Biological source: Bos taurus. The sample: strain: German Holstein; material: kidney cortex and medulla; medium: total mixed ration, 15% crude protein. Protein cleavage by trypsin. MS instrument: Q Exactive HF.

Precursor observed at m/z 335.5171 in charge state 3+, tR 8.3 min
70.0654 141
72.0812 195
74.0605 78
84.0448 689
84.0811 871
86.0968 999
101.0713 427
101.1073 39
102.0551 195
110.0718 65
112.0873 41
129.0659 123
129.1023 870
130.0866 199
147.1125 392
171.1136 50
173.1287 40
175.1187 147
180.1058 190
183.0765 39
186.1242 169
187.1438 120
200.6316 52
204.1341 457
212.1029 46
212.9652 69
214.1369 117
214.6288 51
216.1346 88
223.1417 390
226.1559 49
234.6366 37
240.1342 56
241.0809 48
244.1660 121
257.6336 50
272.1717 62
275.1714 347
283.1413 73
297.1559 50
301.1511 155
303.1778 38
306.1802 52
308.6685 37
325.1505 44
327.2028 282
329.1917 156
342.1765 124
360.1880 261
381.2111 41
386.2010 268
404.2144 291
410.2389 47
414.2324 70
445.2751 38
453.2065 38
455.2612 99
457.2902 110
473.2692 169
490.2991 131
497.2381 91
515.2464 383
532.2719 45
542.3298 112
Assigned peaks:
147.1125: y1
74.0605: y1^2
204.1341: y2
275.1714: y3
404.2144: y4
532.2719: y5
216.1346: b2
360.1880: b4
473.2692: b5
129.1023: y1-H2O
130.0866: y1-NH3
186.1242: y2-H2O
386.2010: y4-H2O
515.2464: y5-NH3
257.6336: y5-H2O^2
342.1765: b4-H2O
455.2612: b5-H2O
445.2751: a5
84.0448: imm(E-H2O)
84.0811: imm(K-NH3)
86.0968: imm(L/I)
101.0713: imm(Q)
101.1073: imm(K)
102.0551: imm(E)
What it could be:
  SKGSLQEAGK - 99%
Modified residues: none; Molecular formula: C41H73N13O16; Monoisotopic mass: 1003.5298 Da; Cleavages seen: 7 of 9; Precursor neutral mass: 1003.529 Da; Order taken from the database: S1-K2, G3-S4